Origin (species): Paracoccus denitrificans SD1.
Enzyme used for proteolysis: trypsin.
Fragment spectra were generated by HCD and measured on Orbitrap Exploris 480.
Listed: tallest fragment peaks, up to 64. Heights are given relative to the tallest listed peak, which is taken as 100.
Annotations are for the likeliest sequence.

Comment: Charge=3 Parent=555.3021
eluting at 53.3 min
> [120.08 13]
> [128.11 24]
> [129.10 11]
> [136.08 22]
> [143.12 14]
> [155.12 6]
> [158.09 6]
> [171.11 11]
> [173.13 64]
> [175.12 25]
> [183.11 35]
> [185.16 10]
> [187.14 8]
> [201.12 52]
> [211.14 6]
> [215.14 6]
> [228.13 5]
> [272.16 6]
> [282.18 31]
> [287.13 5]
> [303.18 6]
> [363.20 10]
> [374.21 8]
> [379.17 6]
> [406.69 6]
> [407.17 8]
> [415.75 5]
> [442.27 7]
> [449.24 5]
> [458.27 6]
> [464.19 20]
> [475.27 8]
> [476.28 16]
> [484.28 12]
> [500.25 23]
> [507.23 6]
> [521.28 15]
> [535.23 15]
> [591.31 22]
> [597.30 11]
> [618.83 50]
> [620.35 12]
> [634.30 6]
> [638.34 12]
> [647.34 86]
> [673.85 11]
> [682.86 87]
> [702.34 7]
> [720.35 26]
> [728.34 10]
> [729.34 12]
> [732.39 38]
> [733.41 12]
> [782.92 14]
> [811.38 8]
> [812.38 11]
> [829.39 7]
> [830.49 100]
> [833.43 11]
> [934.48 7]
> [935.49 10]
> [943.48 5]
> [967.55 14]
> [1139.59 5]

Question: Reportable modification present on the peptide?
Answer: No reportable modification.

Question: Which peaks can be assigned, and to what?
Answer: y8 = 830.49, y14^2+ = 682.86, y13^2+ = 647.34, a2 = 173.13, b2 = 201.12, y12^2+ = 618.83, y15^2+ = 732.39, b2-H2O = 183.11, b3-H2O = 282.18, y1 = 175.12, y5 = 521.28, y9 = 967.55, y16^2+ = 782.92, int VA-CO = 143.12, immonium F = 120.08, y6 = 620.35, y13-H2O^2+ = 638.34, y9^2+ = 484.28, y14-H2O^2+ = 673.85, int VA = 171.11, int PGDH = 407.17, y4 = 374.21, y1-NH3 = 158.09, y3 = 303.18, int PL = 211.14, int VAG = 228.13, y11 = 1139.59, y8^2+ = 415.75

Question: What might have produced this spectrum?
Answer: VTVAGPGDHPLVFAAGR
Assignment confidence: near certain
Looks chimeric with: LRDDPMTLEDLSTR, charge 3, m/z 554.61; its peaks: y3 = 363.20, y4 = 476.28, b4 = 500.25, y5 = 591.31, b5 = 597.30, y6 = 720.35, b6 = 728.34, b7 = 829.39, y7 = 833.43, y8 = 934.48